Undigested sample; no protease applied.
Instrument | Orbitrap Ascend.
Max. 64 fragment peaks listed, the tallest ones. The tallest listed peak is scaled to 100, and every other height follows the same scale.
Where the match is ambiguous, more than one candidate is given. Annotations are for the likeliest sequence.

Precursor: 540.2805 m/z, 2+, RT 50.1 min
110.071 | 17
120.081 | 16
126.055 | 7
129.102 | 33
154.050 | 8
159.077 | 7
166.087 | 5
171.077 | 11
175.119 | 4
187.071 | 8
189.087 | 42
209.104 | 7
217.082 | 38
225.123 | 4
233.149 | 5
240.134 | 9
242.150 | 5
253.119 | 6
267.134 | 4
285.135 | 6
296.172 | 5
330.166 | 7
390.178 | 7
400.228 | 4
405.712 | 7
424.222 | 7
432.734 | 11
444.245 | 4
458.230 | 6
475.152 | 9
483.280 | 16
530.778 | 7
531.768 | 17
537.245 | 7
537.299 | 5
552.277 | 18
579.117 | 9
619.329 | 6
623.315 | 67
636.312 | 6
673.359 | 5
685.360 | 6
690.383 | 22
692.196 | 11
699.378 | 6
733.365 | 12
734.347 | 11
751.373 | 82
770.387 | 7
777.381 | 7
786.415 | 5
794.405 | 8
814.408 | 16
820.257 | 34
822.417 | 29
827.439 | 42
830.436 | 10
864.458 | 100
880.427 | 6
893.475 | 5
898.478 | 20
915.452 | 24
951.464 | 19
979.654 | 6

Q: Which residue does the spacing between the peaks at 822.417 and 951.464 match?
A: Between the peaks lies a gap of 129.047, matching glutamate (E), for which the residue mass is 129.043.

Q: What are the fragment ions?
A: 827.439 [b7], 822.417 [y7], 690.383 [b6], 898.478 [b8], 951.464 [y8], 531.768 [precursor-NH3++], 110.071 [immonium H], 120.081 [immonium F], 240.134 [b2-H2O], 537.245 [y4], 390.178 [y3], 405.712 [b7-NH3++], 253.119 [y2], 636.312 [y5], 673.359 [b6-NH3], 444.245 [b4]

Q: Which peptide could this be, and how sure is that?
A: {"KESVVFHAY": "99%"}
Another precursor seems to contribute: SELQARETF [z=2] - 166.087 [y1], 217.082 [b2], 267.134 [y2], 330.166 [b3], 552.277 [y4], 623.315 [y5], 685.360 [b6], 751.373 [y6], 814.408 [b7], 864.458 [y7], 915.452 [b8]